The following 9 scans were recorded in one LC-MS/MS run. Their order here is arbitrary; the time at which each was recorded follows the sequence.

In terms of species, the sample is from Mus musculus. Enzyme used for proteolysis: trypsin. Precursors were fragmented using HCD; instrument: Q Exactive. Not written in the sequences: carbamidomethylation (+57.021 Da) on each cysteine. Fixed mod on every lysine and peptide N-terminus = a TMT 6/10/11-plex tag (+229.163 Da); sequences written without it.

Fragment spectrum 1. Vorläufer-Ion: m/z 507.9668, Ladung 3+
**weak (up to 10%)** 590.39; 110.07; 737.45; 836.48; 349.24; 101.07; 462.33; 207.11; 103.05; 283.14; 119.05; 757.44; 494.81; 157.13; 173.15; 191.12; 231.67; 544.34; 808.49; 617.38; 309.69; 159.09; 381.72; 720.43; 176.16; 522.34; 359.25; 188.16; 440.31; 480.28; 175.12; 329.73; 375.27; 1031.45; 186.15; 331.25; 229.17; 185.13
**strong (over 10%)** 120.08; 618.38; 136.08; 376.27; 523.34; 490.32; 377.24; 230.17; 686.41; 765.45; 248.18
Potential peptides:
- FLQFAYFK (0.99)
Assignments: Q immonium = 101.07, F immonium = 120.08, Y immonium = 136.08, cleaved tag = 230.17, a1 = 349.24, y1-NH3 = 359.25, y1 = 376.27, b1 = 377.24, a2 = 462.33, b2 = 490.32, y2 = 523.34, a3 = 590.39, b3 = 618.38, y3 = 686.41, a4 = 737.45, y4 = 757.44, b4 = 765.45, a5 = 808.49, b5 = 836.48
tR = 145.9 min

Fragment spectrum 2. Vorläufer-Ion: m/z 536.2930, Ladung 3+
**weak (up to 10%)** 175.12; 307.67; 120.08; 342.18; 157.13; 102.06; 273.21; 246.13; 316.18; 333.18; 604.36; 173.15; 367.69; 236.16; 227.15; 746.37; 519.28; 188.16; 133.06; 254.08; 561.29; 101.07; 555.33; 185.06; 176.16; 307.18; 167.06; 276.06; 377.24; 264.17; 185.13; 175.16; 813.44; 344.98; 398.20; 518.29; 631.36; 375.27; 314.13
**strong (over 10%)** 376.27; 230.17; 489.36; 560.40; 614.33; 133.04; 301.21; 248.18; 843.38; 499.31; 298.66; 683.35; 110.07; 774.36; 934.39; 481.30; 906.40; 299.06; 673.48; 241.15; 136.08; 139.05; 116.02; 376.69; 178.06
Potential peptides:
- APTDCCLALK (0.99)
Assignments: C(cam) immonium = 133.04, internal LA-CO = 157.13, internal LA = 185.13, cleaved tag = 230.17, a1 = 273.21, internal DC = 276.06, b1 = 301.21, internal PTD = 314.13, y1 = 376.27, b3-H2O = 481.30, y2 = 489.36, b3 = 499.31, y3 = 560.40, b4 = 614.33, y4 = 673.48, a5 = 746.37, b5 = 774.36, a6 = 906.40, b6 = 934.39
tR = 89.0 min

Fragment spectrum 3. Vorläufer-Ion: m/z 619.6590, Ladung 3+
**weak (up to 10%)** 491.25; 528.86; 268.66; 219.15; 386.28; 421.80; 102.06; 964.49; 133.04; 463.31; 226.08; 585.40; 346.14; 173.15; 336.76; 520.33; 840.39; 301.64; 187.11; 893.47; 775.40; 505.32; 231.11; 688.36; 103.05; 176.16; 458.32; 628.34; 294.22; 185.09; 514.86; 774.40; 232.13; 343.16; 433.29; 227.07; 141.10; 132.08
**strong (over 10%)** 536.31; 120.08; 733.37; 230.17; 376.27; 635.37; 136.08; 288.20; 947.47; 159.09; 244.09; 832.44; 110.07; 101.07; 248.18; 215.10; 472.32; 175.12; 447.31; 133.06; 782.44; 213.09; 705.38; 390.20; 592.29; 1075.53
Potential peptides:
- CTEIVDQFVCK (0.99)
Assignments: Q immonium = 101.07, E immonium = 102.06, F immonium = 120.08, C(cam) immonium = 133.04, internal VD-CO = 187.11, internal VD = 215.10, cleaved tag = 230.17, internal DQ = 244.09, y2++ = 268.66, internal VDQ = 343.16, y1 = 376.27, b1 = 390.20, b2 = 491.25, y2 = 536.31, a3 = 592.29, y3 = 635.37, a4 = 705.38, b4 = 733.37, y4 = 782.44, b5 = 832.44, y5-NH3 = 893.47, b6 = 947.47, b7 = 1075.53
tR = 119.6 min

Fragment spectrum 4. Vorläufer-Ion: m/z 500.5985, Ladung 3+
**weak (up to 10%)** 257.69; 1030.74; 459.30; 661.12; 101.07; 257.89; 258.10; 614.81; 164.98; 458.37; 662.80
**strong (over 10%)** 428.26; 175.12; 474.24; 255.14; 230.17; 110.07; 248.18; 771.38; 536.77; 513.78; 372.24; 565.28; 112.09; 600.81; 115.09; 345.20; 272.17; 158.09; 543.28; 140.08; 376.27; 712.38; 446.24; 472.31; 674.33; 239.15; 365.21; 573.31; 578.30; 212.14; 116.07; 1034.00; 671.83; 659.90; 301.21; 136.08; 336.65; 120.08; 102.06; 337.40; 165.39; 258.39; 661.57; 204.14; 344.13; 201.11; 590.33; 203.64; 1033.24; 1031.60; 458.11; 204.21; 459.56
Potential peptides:
- DEVRPMDGVPR (0.99)
Assignments: E immonium = 102.06, R-NH3 immonium = 112.09, y1-NH3 = 158.09, y1 = 175.12, cleaved tag = 230.17, y2-NH3 = 255.14, y2 = 272.17, internal PMD = 344.13, b1 = 345.20, b4++ = 365.21, y4 = 428.26, a2 = 446.24, b2 = 474.24, y9++ = 513.78, b7++ = 536.77, y5 = 543.28, b8++ = 565.28, b3 = 573.31, y10++ = 578.30, b9++ = 614.81, y6 = 674.33, b4-NH3 = 712.38, y7 = 771.38
tR = 57.9 min

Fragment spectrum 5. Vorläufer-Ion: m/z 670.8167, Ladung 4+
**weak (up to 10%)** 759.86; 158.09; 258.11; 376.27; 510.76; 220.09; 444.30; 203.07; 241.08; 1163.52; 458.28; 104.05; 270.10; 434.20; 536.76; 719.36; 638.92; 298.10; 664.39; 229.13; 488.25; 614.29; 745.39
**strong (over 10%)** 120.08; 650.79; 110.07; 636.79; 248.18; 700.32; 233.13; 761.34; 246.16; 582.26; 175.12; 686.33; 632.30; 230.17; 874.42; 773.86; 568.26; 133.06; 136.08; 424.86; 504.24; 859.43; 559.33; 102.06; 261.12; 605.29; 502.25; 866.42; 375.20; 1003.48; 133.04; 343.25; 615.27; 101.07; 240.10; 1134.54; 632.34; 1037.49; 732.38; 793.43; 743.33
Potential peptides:
- ITDCFHCHVFPYLEQEEAR (0.99)
Assignments: Q immonium = 101.07, E immonium = 102.06, H immonium = 110.07, F immonium = 120.08, C(cam) immonium = 133.04, Y immonium = 136.08, y1-NH3 = 158.09, y1 = 175.12, y2-NH3 = 229.13, cleaved tag = 230.17, internal PY-CO = 233.13, internal EQ-H2O = 240.10, y2 = 246.16, internal EQ = 258.11, internal PY = 261.12, internal HC-CO = 270.10, internal HC = 298.10, b1 = 343.25, y3 = 375.20, b8+++ = 434.20, b2 = 444.30, b6++ = 502.25, y4 = 504.24, b3 = 559.33, b7++ = 582.26, y5-H2O = 614.29, y5-NH3 = 615.27, y5 = 632.30, b8++ = 650.79, b9++ = 700.32, b4 = 719.36, y6-H2O = 743.33, y6 = 761.34, b10++ = 773.86, b5 = 866.42, y7 = 874.42, b6 = 1003.48, y8 = 1037.49, y9 = 1134.54, b7 = 1163.52
tR = 121.6 min

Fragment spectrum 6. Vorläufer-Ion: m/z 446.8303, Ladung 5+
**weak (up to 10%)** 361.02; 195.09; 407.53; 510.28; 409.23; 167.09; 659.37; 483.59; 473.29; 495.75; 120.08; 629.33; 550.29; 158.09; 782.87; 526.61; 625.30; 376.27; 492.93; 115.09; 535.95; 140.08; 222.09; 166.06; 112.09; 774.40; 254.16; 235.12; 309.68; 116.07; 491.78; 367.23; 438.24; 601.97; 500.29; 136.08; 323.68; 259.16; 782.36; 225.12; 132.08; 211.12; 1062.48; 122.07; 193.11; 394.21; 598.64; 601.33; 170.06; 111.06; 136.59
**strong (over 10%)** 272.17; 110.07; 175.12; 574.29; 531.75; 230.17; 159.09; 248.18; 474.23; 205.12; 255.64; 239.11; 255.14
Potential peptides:
- MREWDDWKDTHPR (0.99)
Assignments: H immonium = 110.07, R-NH3 immonium = 112.09, y2++ = 136.59, y1-NH3 = 158.09, W immonium = 159.09, y1 = 175.12, y3++ = 205.12, internal TH-CO = 211.12, cleaved tag = 230.17, internal HP = 235.12, internal TH = 239.11, y2-H2O = 254.16, y2-NH3 = 255.14, y4++ = 255.64, b2++ = 259.16, y2 = 272.17, b3++ = 323.68, y3 = 409.23, internal KD = 473.29, b5++ = 474.23, y6++ = 491.78, b2-NH3 = 500.29, y4 = 510.28, b6++ = 531.75, b8+++ = 535.95, b9+++ = 574.29, y5 = 625.30, b3-NH3 = 629.33, internal DWK = 659.37, internal DDWK = 774.40, b6 = 1062.48
tR = 88.0 min

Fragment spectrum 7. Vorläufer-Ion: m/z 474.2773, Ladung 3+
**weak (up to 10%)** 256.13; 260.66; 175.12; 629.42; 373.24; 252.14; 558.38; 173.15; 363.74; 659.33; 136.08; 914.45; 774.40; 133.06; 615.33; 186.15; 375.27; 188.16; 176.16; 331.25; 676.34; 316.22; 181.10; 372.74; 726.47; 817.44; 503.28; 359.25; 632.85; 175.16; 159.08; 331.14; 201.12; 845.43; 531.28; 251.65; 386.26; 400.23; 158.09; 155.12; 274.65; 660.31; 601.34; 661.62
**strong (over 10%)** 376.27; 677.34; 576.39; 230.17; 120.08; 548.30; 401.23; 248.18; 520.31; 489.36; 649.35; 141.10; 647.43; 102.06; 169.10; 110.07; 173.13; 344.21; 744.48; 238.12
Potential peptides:
- NGFEPASLK (0.99)
Assignments: E immonium = 102.06, F immonium = 120.08, internal PA-CO = 141.10, internal AS = 159.08, internal PA = 169.10, internal SL-CO = 173.13, internal SL = 201.12, cleaved tag = 230.17, internal PAS-H2O = 238.12, internal PAS = 256.13, a1 = 316.22, b1 = 344.21, y1-NH3 = 359.25, y5-H2O++ = 363.74, y5++ = 372.74, a2 = 373.24, y1 = 376.27, b2 = 401.23, y2 = 489.36, a3 = 520.31, b3-NH3 = 531.28, b3 = 548.30, y3-H2O = 558.38, y3 = 576.39, y4-H2O = 629.42, y4 = 647.43, a4 = 649.35, b4-H2O = 659.33, b4 = 677.34, y5-H2O = 726.47, y5 = 744.48, b5 = 774.40, a6 = 817.44, b6 = 845.43, b7-H2O = 914.45
tR = 89.7 min

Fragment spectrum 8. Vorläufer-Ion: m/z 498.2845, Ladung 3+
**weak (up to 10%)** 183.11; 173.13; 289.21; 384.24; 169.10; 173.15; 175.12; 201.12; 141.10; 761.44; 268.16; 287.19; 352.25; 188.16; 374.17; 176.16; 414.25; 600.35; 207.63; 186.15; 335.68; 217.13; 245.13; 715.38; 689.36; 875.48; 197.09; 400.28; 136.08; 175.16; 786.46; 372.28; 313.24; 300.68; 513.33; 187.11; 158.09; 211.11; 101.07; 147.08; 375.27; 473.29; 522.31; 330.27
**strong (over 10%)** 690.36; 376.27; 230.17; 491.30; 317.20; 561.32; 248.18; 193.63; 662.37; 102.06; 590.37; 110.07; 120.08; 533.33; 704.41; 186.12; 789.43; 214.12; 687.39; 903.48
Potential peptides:
- SPFEVNVDK (0.99)
Assignments: E immonium = 102.06, F immonium = 120.08, internal VN-CO = 186.12, internal VN = 214.12, internal PF-CO = 217.13, cleaved tag = 230.17, internal PF = 245.13, a1 = 289.21, b1 = 317.20, internal PFE = 374.17, y1 = 376.27, b2 = 414.25, y2-H2O = 473.29, y2 = 491.30, a3 = 533.33, b3 = 561.32, y3 = 590.37, a4 = 662.37, y4-NH3 = 687.39, b4 = 690.36, y4 = 704.41, a5 = 761.44, y5-NH3 = 786.46, b5 = 789.43, a6 = 875.48, b6 = 903.48
tR = 100.9 min

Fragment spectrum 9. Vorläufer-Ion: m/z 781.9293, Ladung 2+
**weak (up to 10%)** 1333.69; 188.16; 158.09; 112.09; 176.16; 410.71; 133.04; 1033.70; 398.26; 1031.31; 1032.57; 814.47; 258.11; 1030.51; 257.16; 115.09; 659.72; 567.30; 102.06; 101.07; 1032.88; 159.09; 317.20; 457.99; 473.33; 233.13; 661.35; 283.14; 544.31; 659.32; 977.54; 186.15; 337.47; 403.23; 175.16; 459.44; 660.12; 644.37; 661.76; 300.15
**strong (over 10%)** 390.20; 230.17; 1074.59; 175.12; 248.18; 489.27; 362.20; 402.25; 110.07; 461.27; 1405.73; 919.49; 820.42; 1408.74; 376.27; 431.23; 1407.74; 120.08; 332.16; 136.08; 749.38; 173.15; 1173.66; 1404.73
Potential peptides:
- CVPYAVIEGAVR (0.99)
Assignments: E immonium = 102.06, R-NH3 immonium = 112.09, C(cam) immonium = 133.04, Y immonium = 136.08, y1-NH3 = 158.09, y1 = 175.12, cleaved tag = 230.17, y2-NH3 = 257.16, internal EGA = 258.11, internal IEG = 300.15, internal PYA = 332.16, a1 = 362.20, b1 = 390.20, y4 = 402.25, internal VPYA = 431.23, a2 = 461.27, b2 = 489.27, internal PYAVI = 544.31, y6 = 644.37, b4 = 749.38, y8 = 814.47, b5 = 820.42, b6 = 919.49, y9 = 977.54, b7 = 1032.57, y10 = 1074.59, y11 = 1173.66
tR = 116.8 min